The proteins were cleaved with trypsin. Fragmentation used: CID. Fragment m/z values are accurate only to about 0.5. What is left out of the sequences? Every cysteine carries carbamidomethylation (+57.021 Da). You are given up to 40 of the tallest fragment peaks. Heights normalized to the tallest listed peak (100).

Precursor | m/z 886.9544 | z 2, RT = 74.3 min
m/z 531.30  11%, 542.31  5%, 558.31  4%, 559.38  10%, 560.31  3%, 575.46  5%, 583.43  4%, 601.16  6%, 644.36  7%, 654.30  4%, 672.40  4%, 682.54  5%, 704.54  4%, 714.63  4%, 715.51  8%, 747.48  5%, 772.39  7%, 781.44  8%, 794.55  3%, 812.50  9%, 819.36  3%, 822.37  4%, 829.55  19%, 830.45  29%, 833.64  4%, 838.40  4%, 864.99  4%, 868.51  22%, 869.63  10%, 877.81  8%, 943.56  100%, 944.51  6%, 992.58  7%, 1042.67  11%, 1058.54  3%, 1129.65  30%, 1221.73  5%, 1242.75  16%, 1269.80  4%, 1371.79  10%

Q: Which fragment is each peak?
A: y5 575.46; y7 +GD 747.48; y9 +PV 943.56; y10 +V 1042.67; y11 +S 1129.65; y12 +I 1242.75; y13 +E 1371.79; b5 531.30; b6 +I 644.36; b8 +SV 830.45; y5-NH3 558.31; y6-H2O 672.40; b8-H2O 812.50; y16(2+) or y8-NH3 829.55; y9+i 944.51

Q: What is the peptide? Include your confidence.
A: DTGKEISVPVGDETLGR [99%]

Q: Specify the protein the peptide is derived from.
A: ATP synthase subunit beta (atpD, A6QIU7), residues 75 to 91.